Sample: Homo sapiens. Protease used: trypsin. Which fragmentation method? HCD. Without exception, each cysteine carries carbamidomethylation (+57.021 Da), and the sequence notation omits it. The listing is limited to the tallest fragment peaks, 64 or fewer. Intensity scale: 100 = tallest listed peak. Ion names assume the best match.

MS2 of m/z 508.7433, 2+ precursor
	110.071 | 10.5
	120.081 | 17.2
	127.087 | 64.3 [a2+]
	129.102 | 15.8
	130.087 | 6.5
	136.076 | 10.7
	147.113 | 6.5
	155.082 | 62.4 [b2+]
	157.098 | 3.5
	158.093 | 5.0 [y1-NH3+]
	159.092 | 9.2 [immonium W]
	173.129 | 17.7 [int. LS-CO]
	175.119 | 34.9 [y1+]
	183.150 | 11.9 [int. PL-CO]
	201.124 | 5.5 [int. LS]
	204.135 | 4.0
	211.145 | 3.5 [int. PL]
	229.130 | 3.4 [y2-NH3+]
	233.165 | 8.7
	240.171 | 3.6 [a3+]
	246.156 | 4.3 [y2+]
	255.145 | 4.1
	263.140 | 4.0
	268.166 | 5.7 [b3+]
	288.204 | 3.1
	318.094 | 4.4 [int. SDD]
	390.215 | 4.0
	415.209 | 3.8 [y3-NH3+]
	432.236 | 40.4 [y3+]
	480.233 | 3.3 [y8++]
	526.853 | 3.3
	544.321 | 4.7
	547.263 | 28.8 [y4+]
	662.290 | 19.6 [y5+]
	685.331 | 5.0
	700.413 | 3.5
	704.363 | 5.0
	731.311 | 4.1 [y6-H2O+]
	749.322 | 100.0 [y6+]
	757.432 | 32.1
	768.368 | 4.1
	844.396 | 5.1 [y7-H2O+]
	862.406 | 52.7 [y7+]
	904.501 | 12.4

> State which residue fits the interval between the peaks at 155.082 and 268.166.
Here the gap is 113.084, a match for leucine or isoleucine (L/I) with its residue mass of 113.084.

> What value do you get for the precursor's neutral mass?
That works out to 1015.472 Da: (m/z − 1.00728) × 2.

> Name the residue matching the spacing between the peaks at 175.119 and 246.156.
A residue mass of 71.037, that of alanine (A), matches the observed gap of 71.037.

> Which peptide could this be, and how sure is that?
{"GPLSDDWAR": "99%"}

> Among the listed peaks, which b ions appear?
b2 and b3.

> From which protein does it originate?
Membrane-associated phosphatidylinositol transfer protein 1 (PITPNM1, O00562), residues 170 to 178.

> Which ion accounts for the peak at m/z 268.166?
m/z 268.166 corresponds to b3+, i.e. the first 3 residues (GPL), charge 1+.